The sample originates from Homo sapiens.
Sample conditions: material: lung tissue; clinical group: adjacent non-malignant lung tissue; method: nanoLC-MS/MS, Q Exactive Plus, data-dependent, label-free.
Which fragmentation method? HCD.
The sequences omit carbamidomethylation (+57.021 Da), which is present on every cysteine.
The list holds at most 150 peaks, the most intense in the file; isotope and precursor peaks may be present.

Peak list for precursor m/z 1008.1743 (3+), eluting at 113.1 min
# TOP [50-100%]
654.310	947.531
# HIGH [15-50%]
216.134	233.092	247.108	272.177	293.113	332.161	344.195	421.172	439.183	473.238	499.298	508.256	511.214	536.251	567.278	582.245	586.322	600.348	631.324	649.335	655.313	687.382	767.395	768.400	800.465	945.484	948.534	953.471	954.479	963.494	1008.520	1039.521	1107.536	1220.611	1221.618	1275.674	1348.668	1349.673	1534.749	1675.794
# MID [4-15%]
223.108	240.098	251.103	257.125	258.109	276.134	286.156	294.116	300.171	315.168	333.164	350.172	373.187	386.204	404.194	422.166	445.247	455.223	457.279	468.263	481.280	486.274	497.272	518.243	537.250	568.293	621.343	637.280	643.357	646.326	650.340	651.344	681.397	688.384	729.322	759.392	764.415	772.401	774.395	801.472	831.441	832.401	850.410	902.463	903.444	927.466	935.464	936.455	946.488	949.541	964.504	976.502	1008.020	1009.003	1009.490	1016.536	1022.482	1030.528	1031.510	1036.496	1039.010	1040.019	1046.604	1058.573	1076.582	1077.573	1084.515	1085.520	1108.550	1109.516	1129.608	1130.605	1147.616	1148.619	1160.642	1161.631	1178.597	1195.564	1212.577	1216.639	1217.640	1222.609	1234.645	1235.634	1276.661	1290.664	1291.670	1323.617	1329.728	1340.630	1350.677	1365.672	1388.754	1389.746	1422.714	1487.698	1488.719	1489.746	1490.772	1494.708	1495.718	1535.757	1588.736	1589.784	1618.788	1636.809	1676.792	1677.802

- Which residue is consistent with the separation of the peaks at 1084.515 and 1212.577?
  gap=128.062; residue=glutamine (Q); residue mass=128.059

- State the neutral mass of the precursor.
  It comes to 3021.501 Da, via (m/z − 1.00728) × 3.

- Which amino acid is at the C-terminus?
  It is tyrosine (Y).

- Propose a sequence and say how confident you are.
  1. YSVWIGGSILASLSTFQQMWISKQEY	99%

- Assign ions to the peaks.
  216.134 = int(SK) | 223.108 = a2 | 233.092 = b2-18 | 240.098 = int(QE-18) | 251.103 = b2 | 257.125 = int(QQ) | 258.109 = int(QE) | 272.177 = int(WI-28) | 276.134 = int(FQ) | 286.156 = int(VW) | 293.113 = y2-18 | 294.116 = y2-18 isotope | 300.171 = int(WI) | 315.168 = int(IGGS) | 332.161 = b3-18 | 333.164 = b3-18 isotope | 344.195 = int(SKQ) | 350.172 = b3 | 373.187 = int(SVW) | 386.204 = int(KQE) | 404.194 = int(FQQ) | 421.172 = y3-18 | 439.183 = y3 | 457.279 = int(ISKQ) | 473.238 = int(SKQE) | 486.274 = int(SVWI) | 508.256 = a4 | 518.243 = b4-18 | 536.251 = b4 | 537.250 = b4 isotope | 567.278 = y4 | 621.343 = a5 | 631.324 = b5-18 | 637.280 = y5-17 | 649.335 = b5 | 650.340 = b5 isotope | 651.344 = b5 2nd isotope | 654.310 = y5 | 655.313 = y5 isotope | 767.395 = y6 | 768.400 = y6 isotope | 832.401 = b8-18 | 850.410 = b8 | 935.464 = y7-18 | 936.455 = y7-17 | 945.484 = b9-18 | 946.488 = b9-18 isotope | 953.471 = y7 | 954.479 = y7 isotope | 963.494 = b9 | 964.504 = b9 isotope | 1058.573 = b10-18 | 1076.582 = b10 | 1084.515 = y8 | 1085.520 = y8 isotope | 1129.608 = b11-18 | 1130.605 = b11-18 isotope | 1147.616 = b11 | 1148.619 = b11 isotope | 1178.597 = y21-18^2+ | 1212.577 = y9 | 1216.639 = b12-18 | 1217.640 = b12-18 isotope | 1234.645 = b12 | 1323.617 = y10-17 | 1329.728 = b13-18 | 1340.630 = y10 | 1487.698 = y11 | 1588.736 = y12 | 1675.794 = y13 | 1676.792 = y13 isotope | 1677.802 = y13 2nd isotope

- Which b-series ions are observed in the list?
  b2, b3, b4, b5, b8, b9, b10, b11 and b12.

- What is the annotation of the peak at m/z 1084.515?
  m/z 1084.515 is identified as y8, representing the last 8 residues (MWISKQEY), charge 1+.